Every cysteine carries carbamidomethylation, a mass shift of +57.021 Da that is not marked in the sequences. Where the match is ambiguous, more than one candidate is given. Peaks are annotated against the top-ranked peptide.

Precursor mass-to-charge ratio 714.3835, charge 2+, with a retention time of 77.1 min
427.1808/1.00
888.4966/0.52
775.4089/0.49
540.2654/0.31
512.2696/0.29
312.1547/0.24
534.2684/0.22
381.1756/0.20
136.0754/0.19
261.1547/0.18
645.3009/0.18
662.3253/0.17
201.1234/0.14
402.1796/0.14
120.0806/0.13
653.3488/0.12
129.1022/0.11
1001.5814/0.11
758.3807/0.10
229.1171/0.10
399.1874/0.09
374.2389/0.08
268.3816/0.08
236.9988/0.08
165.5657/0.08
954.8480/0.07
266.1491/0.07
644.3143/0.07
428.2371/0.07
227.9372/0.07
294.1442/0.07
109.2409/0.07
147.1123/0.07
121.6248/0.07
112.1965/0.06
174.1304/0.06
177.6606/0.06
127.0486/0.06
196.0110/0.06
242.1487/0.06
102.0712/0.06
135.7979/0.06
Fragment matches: 147.11 y1 +K, 261.15 y2 +N, 374.24 y3 +L, 534.27 y4 +C, 662.33 y5 +Q, 775.41 y6 +L, 888.50 y7 +I, 1001.58 y8 +I, 312.15 b3 +(-17.03)-QSL, 427.18 b4 +D, 540.27 b5 +I, 653.35 b6 +I, 129.10 y1-H2O, 645.30 y5-NH3, 758.38 y6-NH3, 294.14 b3-H2O, 399.19 a4, 512.27 a5, 201.12 SL internal, 229.12 LD internal, 242.15 LQ internal, 402.18 LQC internal
Ranked matches:
#1 (-17.03)-QSLDIILQCLNK [99%]
Precursor mass error: +2.4 ppm
Explained intensity: 74%
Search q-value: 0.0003
Neutral mass: 1426.752 Da

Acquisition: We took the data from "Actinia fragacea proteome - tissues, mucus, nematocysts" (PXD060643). Taxon: Actinia fragacea. Experimental condition: material: nematocysts; extract: SDT buffer protein extract, trypsin digest. The enzyme used for digestion was trypsin. Instrument of acquisition: Q Exactive HF.